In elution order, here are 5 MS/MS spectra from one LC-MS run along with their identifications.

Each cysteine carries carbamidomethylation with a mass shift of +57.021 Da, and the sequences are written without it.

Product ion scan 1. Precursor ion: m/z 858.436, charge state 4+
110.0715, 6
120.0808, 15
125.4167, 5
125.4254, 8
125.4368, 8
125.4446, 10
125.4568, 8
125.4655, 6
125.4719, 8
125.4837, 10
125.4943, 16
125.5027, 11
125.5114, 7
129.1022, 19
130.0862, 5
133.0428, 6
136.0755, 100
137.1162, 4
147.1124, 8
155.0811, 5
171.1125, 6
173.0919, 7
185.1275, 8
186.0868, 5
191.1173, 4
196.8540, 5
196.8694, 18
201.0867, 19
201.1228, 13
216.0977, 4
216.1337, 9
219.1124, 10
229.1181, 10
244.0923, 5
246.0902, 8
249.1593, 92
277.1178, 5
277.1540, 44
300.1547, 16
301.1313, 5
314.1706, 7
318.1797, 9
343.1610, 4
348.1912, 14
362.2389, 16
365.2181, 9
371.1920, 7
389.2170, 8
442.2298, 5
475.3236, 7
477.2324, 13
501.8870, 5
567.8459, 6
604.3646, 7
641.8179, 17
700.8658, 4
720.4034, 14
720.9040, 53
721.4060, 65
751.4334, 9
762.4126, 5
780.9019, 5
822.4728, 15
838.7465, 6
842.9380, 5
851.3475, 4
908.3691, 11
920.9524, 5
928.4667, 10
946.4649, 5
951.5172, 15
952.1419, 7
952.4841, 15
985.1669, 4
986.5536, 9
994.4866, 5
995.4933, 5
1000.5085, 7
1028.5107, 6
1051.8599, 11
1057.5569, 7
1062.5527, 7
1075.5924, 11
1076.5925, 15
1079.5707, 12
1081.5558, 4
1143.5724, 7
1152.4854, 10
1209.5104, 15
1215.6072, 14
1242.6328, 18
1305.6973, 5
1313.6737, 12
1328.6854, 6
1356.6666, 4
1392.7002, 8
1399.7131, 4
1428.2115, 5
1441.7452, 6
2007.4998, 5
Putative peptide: YLAEVAAGDDKKGIVDQSQQAYQEAFEISKK via the M+1 peak - good, 85%
Share of listed intensity explained: 44%
Measured neutral mass: 3429.715 Da (M+1 peak)
Assignments: immonium Y 136.0755; a2 249.1593; b2 277.1540; y1-H2O 129.1022; y10 1242.6328; int AEV 300.1547; y3 362.2389; immonium F 120.0808; y8 951.5172; y7 822.4728; y26+++ isotope 952.4841; b3 348.1912; b4 477.2324; y11 1313.6737; y9 1079.5707; y29+++ 1051.8599; y25+++ 928.4667; y6 751.4334; y1 147.1124; y9-NH3 1062.5527; y4 475.3236; int AEVA 371.1920; y26+++ 952.1419; y5 604.3646; int LAE 314.1706; int AGD 244.0923; y1-NH3 130.0862; y24++ 1356.6666; y27+++ 985.1669; int VDQ 343.1610

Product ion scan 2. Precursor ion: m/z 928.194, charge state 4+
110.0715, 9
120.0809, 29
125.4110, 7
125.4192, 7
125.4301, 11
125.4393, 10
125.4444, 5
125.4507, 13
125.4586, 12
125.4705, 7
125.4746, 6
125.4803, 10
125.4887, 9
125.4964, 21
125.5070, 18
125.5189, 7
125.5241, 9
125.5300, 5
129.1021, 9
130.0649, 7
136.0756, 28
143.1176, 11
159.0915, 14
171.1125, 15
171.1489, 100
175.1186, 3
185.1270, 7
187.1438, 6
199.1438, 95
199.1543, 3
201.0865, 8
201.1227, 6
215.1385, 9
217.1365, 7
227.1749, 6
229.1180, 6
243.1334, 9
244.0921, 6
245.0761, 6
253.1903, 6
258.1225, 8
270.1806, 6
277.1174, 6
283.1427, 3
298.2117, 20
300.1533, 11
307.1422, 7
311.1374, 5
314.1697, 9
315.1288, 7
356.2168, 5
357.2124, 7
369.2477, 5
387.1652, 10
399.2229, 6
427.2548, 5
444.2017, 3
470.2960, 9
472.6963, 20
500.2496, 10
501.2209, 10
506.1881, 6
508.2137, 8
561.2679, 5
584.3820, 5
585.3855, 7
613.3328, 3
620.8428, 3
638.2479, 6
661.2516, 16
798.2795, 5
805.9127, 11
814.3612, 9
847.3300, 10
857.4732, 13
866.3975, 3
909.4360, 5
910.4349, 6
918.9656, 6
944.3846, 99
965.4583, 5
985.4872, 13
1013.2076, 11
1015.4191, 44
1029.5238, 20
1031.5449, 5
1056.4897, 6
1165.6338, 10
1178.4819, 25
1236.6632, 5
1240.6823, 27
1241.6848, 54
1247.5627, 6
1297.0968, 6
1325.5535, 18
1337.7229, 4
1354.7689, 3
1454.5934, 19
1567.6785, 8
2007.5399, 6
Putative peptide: VVVAENFDEIVNNENKDVLIEFYAPWCGHCK via the M+1 peak - good, 90%
Share of listed intensity explained: 60%
Measured neutral mass: 3708.747 Da (M+1 peak)
Assignments: a2 171.1489; y7 944.3846; b2 199.1438; y8 1015.4191; immonium F 120.0809; immonium Y 136.0756; y9 1178.4819; y7++ 472.6963; b3 298.2117; y11 1454.5934; y10 1325.5535; y5 661.2516; int VA 171.1125; immonium W 159.0915; int VA-CO 143.1176; int VAE 300.1533; y4 501.2209; y6 847.3300; int EI 243.1334; immonium H 110.0715; y1-H2O 129.1021; int EI-CO 215.1385; y12 1567.6785; y8++ 508.2137; int AE 201.0865; int AEN 315.1288; y2 307.1422; int PWCGH 638.2479; int EF 277.1174; int DE 245.0761; int VVAE 399.2229; int EN 244.0921; int LI 227.1749; y20++ 1247.5627; y21++ 1297.0968; int ENFD 506.1881; int VVA 270.1806; int FY 311.1374; int PWCGHC 798.2795; b4 369.2477; int LIE 356.2168; b17++ 965.4583; int FY-CO 283.1427; y3 444.2017

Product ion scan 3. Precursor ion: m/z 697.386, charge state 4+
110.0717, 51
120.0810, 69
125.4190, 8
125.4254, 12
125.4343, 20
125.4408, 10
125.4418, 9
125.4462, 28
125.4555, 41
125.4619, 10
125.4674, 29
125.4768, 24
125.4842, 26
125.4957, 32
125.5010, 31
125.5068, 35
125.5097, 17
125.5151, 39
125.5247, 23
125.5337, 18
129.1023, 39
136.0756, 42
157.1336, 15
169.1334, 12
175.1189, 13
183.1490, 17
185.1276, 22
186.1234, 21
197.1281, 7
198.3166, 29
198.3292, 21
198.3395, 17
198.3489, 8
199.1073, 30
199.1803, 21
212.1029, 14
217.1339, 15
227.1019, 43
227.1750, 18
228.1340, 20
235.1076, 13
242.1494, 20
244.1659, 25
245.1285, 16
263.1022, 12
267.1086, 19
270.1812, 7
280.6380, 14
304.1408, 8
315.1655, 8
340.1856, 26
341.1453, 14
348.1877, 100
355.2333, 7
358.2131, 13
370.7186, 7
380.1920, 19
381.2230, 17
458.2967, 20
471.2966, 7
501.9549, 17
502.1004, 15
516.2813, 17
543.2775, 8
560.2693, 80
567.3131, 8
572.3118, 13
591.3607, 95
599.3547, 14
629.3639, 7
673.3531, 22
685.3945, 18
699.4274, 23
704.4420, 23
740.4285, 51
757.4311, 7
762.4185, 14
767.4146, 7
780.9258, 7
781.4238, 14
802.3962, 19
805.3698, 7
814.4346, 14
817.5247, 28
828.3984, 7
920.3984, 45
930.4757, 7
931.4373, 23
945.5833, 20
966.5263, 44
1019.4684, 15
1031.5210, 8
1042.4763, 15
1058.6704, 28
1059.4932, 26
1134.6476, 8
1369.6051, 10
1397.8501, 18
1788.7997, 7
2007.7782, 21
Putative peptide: GKEIDFDDVAAINPELLQLLPLHPK via the M+1 peak - good, 90%
Share of listed intensity explained: 28%
Measured neutral mass: 2785.515 Da (M+1 peak)
Assignments: y5 591.3607; immonium F 120.0810; immonium H 110.0717; b8 920.3984; y1-H2O 129.1023; y9 1058.6704; y7 817.5247; int PEL 340.1856; y2 244.1659; y6 704.4420; y12++ 699.4274; b2 186.1234; y8 945.5833; int VAA 242.1494; y12 1397.8501; y3 381.2230; b9 1019.4684; int NPE 341.1453; b3 315.1655; b5 543.2775; b7 805.3698; int LLQ 355.2333

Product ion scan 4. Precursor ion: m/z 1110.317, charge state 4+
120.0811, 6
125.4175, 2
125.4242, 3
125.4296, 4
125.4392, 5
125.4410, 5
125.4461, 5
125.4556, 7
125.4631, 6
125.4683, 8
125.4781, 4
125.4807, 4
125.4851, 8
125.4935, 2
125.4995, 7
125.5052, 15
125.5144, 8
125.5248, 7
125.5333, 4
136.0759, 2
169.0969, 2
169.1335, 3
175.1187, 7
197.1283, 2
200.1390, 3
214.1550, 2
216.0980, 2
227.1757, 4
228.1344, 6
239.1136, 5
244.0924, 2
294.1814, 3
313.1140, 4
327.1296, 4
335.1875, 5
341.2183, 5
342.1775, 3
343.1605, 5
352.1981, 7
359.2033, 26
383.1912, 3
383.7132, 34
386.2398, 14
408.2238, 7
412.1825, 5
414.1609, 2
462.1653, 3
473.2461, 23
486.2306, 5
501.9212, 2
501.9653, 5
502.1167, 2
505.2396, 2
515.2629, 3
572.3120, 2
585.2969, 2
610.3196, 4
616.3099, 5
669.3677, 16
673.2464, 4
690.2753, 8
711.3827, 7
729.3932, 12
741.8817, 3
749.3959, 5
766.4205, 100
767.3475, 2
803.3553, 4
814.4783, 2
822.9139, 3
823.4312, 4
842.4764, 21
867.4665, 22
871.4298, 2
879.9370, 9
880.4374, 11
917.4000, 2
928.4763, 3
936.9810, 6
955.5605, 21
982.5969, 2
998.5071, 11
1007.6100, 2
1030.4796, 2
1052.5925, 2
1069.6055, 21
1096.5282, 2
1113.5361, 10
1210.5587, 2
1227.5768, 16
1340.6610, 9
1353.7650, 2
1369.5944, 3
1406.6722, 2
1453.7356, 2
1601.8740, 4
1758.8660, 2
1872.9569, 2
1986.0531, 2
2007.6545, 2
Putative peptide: THLYTLILNPDNSFEILVDQSVVNSGNLLNDMTPPVNPSR via the M+1 peak - good, 90%
Share of listed intensity explained: 70%
Measured neutral mass: 4437.239 Da (M+1 peak)
Assignments: y7 766.4205; y7++ 383.7132; y3 359.2033; y4 473.2461; y8 867.4665; b8 955.5605; b7 842.4764; b9 1069.6055; y11 1227.5768; y6 669.3677; b6 729.3932; b15++ isotope 880.4374; y9 998.5071; y10 1113.5361; b15++ 879.9370; y12 1340.6610; int PDNSFE 690.2753; int PPVN 408.2238; y1 175.1187; b3 352.1981; b6-H2O 711.3827; int LN 228.1344; immonium F 120.0811; int ILN 341.2183; y6++ 335.1875; b2 239.1136; y7-NH3 749.3959; int VDQ 343.1605; b5 616.3099; int NPD 327.1296; int LI 227.1757; b4 515.2629; int PPV 294.1814; y3-NH3 342.1775; b13++ 741.8817; int PV-CO 169.1335; int NDMT 462.1653; int LN-CO 200.1390; y5 572.3120; int PDNS 414.1609; a7 814.4783; int DQ 244.0924; int PV 197.1283; int QS 216.0980; y13 1453.7356; immonium Y 136.0759; b15 1758.8660; b15-NH3++ 871.4298; y11-NH3 1210.5587

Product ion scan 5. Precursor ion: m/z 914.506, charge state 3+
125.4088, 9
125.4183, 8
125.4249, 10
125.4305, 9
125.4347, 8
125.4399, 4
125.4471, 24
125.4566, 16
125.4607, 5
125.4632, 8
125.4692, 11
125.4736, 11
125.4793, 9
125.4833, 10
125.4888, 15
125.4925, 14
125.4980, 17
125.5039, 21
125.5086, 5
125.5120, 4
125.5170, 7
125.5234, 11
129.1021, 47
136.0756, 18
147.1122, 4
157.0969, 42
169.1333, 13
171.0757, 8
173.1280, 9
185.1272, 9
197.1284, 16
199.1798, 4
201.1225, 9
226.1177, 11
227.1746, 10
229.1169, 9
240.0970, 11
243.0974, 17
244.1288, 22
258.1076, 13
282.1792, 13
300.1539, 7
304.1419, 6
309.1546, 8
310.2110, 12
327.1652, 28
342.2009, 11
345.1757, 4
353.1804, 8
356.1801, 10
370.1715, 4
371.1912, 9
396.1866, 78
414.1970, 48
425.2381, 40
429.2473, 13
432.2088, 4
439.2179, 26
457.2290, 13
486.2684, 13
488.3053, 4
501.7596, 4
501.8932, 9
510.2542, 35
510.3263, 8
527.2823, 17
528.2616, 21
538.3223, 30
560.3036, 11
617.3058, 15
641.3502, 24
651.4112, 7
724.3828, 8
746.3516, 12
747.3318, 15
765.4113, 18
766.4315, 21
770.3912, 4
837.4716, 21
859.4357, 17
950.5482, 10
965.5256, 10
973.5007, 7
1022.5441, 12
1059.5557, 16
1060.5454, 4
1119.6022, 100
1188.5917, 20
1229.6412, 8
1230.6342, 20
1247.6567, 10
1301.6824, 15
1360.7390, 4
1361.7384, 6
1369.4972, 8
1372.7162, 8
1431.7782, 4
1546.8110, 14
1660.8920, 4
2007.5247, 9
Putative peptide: (carb)-ISTSLPVLDLIDAIQPGSINYDLLK - firm, 99%
Share of listed intensity explained: 40%
Measured neutral mass: 2740.496 Da
Assignments: y10 1119.6022; b4-H2O 414.1970; a1 129.1021; b1 157.0969; int PVLD 425.2381; int PVLDL 538.3223; b3-H2O 327.1652; b2 244.1288; y11-NH3 1230.6342; immonium Y 136.0756; y6 765.4113; b5-H2O 527.2823; y14 1546.8110; int DLID 457.2290; int LPV 310.2110; y9 1022.5441; y10++ 560.3036; b2-H2O 226.1177; int LDL 342.2009; y11 1247.6567; y8 965.5256; y11-H2O 1229.6412; int IDA 300.1539; y12 isotope 1361.7384; y4 488.3053; y13 1431.7782; b3 345.1757; b4 432.2088; int QPGS 370.1715; y12 1360.7390; y1 147.1122

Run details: The sample under study is from Homo sapiens. Burkitt lymphoma cell lysates digested; whole proteome and phosphotyrosine-enriched peptides analysed by LC-MS/MS on a Q Exactive. Recorded for this sample: material: Burkitt lymphoma cells; extract: whole proteome; method: Q Exactive LC-MS/MS. Proteins were subjected to digestion with trypsin. Fragmentation = HCD.